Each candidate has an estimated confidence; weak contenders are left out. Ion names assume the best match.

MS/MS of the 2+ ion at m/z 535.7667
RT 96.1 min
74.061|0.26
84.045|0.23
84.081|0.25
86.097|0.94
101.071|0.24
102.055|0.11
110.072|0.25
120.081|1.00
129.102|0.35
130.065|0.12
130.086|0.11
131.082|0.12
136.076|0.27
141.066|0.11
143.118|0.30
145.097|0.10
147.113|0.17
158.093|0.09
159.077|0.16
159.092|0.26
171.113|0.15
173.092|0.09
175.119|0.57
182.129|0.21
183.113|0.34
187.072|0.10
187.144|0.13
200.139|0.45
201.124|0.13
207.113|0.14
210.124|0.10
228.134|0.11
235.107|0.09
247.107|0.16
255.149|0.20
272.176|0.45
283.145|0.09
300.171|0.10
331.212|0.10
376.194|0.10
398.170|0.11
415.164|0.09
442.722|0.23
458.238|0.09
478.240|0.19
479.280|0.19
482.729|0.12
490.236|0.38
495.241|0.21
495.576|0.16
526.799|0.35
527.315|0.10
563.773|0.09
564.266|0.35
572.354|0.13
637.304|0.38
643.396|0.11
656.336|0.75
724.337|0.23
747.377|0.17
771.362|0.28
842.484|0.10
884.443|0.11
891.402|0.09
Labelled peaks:
y1 +R: 175.119
y4 +PGE: 458.238
y6 +PT: 656.336
y7 +D: 771.362
y8 +L: 884.443
y8^2: 442.722
b2 +WL: 300.171
y1-NH3: 158.093
a2: 272.176
immonium T: 74.061
immonium E-H2O: 84.045
immonium L/I: 86.097
immonium E: 102.055
immonium W: 159.092
Best match: WLDPTPGER
Est. probability: 99%
Other candidates: none in contention
Molecular formula: C48H71N13O15
Matched intensity: 31%
Cleavages seen: 5 of 8
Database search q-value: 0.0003
Observed mass: 1069.519 Da

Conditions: Recorded for this sample: organism: Synechococcus; treatment: uninfected. Digest: trypsin. Instrument = Q Exactive; fragmentation = HCD.